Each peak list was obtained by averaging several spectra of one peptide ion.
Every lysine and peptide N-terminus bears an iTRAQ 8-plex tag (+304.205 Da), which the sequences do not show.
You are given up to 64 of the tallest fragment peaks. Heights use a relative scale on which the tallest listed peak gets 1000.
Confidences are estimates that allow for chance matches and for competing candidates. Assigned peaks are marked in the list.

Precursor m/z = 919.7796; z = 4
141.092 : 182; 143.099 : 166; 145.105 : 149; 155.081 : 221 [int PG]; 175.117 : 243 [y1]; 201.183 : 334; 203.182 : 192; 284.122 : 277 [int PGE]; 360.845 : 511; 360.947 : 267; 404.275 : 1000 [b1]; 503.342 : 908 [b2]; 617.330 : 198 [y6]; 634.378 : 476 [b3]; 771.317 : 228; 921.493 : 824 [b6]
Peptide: VVMATDLLALTVLKPPGEFGADIVVGSAQR
Match probability: 0.60

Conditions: Sample from Arabidopsis thaliana. The peptide ions were fragmented by HCD.